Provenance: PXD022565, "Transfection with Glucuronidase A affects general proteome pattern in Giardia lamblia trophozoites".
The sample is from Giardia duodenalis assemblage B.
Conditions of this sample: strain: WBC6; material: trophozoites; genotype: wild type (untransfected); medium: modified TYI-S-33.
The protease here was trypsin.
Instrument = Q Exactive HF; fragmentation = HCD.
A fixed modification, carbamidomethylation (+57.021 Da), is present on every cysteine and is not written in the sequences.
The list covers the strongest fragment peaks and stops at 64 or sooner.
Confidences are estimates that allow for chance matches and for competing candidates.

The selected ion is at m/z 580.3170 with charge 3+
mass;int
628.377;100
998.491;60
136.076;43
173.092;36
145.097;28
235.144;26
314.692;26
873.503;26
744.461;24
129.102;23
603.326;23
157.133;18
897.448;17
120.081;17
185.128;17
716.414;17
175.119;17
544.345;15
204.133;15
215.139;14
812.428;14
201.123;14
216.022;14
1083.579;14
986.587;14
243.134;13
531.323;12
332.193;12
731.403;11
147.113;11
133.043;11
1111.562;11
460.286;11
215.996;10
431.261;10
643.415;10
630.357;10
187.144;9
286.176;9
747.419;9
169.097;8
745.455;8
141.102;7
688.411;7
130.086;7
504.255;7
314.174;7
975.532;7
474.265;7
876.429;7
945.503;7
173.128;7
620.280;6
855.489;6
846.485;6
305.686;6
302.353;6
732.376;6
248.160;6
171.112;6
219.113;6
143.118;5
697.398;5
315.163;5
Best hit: IRLENADEGIPATAIR
Probability correct: 90%
Competing matches: nothing close
Calculated mass: 1737.9373 Da | Precursor error: -4.7 ppm | Matched intensity: 30% | Bond coverage: 7 of 15 | Residues whose order the peaks leave open: I1-A6, E8-G9, T13-I15
Fragment ions: y(1) (175.119) | y(4) (460.286) | y(5) (531.323) | y(6) (628.377) | y(6) 2+ (314.692) | b(6) (697.398) | b(7) (812.428) | b(9) (998.491) | b(10) (1111.562) | y(6)-H2O 2+ (305.686) | a(10) (1083.579) | internal TAI (286.176)